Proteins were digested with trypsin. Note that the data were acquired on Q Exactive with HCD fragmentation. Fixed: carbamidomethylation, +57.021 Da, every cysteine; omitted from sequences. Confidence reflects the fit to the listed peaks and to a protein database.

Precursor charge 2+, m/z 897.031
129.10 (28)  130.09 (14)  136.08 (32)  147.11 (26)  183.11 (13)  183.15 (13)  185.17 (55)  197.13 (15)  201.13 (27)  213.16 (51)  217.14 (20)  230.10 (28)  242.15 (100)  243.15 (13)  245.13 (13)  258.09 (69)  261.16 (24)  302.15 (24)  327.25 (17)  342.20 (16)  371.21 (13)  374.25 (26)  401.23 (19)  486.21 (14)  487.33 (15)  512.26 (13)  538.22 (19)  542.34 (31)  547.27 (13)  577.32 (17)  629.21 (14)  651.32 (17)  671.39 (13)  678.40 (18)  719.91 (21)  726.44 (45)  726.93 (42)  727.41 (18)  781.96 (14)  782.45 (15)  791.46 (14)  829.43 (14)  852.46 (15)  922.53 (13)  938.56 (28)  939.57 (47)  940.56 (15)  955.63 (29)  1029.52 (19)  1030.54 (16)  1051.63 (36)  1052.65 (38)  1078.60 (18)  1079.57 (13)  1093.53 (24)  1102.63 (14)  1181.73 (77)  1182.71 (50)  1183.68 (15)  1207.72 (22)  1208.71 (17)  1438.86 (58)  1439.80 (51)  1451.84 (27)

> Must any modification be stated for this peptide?
None.

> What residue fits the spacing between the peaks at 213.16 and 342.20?
Gap of 129.04 observed, consistent with residue mass 129.04 for glutamate (E).

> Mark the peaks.
147.11 is y1 +K, 261.16 is y2 +N, 374.25 is y3 +L, 487.33 is y4 +I, 938.56 is y8, 1051.63 is y9 +I, 1207.72 is y11 +GV, 1451.84 is y13 +PF, 726.44 is y13(2+), 213.16 is b2 +LV, 342.20 is b3 +E, 129.10 is y1-18, 130.09 is y1-17, 781.96 is y14-18(2+), 782.45 is y14-17(2+), 185.17 is a2, 302.15 is internal-PFG

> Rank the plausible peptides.
LVEPFGVISNHLILNK [0.99]

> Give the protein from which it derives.
Matrin-3 (MATR3, P43243), residues 418 to 433.

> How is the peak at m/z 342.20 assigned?
For m/z 342.20, the assignment is b3: the first 3 residues (LVE), charge 1+.